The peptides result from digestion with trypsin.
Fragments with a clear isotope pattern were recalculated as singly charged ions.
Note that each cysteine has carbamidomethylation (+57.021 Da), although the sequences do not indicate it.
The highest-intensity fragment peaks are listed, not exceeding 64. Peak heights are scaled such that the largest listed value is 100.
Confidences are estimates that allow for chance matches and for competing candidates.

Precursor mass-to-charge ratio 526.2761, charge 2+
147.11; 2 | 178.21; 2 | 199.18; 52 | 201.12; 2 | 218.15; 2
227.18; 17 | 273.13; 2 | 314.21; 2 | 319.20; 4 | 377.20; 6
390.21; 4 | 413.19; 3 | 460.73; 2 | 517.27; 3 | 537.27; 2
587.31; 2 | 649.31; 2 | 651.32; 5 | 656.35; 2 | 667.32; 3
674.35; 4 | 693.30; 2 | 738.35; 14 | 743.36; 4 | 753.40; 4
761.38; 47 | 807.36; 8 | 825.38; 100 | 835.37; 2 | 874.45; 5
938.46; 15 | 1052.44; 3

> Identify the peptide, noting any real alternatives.
1. LLSSNM(ox)ATAK (confidence 99%)

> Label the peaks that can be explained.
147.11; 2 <y1> | 178.21; 2 <unknown> | 199.18; 52 <a2> | 201.12; 2 <y2-NH3> | 218.15; 2 <y2>
227.18; 17 <b2> | 273.13; 2 <unknown> | 314.21; 2 <b3> | 319.20; 4 <y3> | 377.20; 6 <unknown>
390.21; 4 <unknown> | 413.19; 3 <y8^2> | 460.73; 2 <y9-H2O^2> | 517.27; 3 <parent-H2O^2> | 537.27; 2 <y5>
587.31; 2 <y6-CH4SO> | 649.31; 2 <unknown> | 651.32; 5 <y6> | 656.35; 2 <unknown> | 667.32; 3 <unknown>
674.35; 4 <y7-CH4SO> | 693.30; 2 <unknown> | 738.35; 14 <y7> | 743.36; 4 <unknown> | 753.40; 4 <unknown>
761.38; 47 <y8-CH4SO> | 807.36; 8 <y8-H2O> | 825.38; 100 <y8> | 835.37; 2 <unknown> | 874.45; 5 <unknown>
938.46; 15 <y9> | 1052.44; 3 <unknown>